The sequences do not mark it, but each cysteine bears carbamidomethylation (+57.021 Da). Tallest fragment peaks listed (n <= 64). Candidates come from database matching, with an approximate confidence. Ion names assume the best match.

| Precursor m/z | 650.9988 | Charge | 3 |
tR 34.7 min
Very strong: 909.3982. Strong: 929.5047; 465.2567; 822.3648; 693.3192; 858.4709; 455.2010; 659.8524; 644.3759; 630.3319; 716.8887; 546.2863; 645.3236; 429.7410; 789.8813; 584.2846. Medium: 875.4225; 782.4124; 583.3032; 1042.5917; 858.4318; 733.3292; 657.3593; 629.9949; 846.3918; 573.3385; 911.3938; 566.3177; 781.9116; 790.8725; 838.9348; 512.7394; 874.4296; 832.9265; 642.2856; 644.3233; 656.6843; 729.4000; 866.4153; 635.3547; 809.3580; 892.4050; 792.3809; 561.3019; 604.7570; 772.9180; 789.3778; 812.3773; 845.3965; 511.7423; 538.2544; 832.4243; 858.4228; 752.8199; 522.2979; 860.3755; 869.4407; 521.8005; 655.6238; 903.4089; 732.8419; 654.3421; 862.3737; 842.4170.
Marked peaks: 909.40: y(8); 929.50: b(9); 465.26: b(9)(2+); 822.36: y(7); 693.32: y(6); 858.47: b(8); 455.20: y(8)(2+); 644.38: b(6); 546.29: y(5); 645.32: prec-NH3(3+); 429.74: b(8)(2+); 789.88: y(15)(2+); 583.30: int(PSIAVD); 1042.59: b(10); 846.39: b(16)(2+); 573.34: b(5); 789.38: b(15)(2+); 845.40: y(8)-CH4SO; 511.74: y(9)(2+); 538.25: y(10)-H2O(2+); 522.30: b(10)(2+) isotope; 521.80: b(10)(2+)
Sequence: KFPSIAVDAISEM[+15.9949]GDNLK
How sure: almost certain
Modifications: oxidation on M13
Monoisotopic mass: 1949.9768 Da
Precursor error: -1.2 ppm
Share of listed intensity explained: 55%
Bonds covered: 11 of 17
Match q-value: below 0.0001
Precursor neutral mass: 1949.975 Da
Order not fixed by the main ion series: K1-P3, S4-I5, V7-D8, G14-D15, L17-K18

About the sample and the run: The specimen is from Flavobacterium sp. F52. The sample: strain: DSM2064 (UW101); material: whole cells; medium: minimal A medium with glucose. Digestion protease: trypsin. Which instrument? Orbitrap Fusion.